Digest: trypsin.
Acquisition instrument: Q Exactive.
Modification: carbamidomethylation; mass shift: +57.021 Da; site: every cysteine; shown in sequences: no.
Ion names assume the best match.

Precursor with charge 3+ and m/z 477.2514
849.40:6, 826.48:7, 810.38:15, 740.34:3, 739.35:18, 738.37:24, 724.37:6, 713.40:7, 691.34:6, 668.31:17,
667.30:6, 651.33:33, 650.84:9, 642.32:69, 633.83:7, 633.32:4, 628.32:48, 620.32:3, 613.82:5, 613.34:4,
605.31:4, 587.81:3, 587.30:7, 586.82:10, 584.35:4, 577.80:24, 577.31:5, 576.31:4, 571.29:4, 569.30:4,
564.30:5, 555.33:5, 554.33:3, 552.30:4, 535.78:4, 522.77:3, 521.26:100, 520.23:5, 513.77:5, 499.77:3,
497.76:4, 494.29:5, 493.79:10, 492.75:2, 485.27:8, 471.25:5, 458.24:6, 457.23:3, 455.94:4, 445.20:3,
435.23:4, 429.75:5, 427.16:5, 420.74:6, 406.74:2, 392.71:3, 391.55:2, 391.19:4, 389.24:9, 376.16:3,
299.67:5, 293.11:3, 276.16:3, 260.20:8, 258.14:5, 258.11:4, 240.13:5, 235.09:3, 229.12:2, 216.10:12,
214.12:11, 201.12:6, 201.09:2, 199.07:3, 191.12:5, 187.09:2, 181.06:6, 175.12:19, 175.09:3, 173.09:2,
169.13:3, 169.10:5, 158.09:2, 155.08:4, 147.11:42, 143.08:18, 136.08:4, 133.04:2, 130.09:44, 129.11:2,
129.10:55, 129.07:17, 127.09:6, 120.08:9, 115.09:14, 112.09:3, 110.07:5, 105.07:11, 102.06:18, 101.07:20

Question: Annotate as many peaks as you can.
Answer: 147.11 [y1+] | 276.16 [y2+] | 389.24 [y3+] | 493.79 [y8++] | 586.82 [y10++] | 391.55 [y10+++] | 129.07 [b2+] | 258.11 [b3+] | 435.23 [b8++] | 521.26 [b10++] | 577.80 [b11++] | 642.32 [b12++] | 129.10 [y1-H2O+] | 130.09 [y1-NH3+] | 258.14 [y2-H2O+] | 101.07 [a2+] | 471.25 [precursor-H2O+++] | 173.09 [internal-AE-CO] | 201.09 [internal-AE] | 201.12 [internal-DL-CO] | 229.12 [internal-DL] | 102.06 [immonium E] | 112.09 [immonium R-NH3] | 129.11 [immonium R]

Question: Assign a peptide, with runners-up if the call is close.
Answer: GAEADRIRGDLEK
Estimated confidence: 99%
Close rivals: -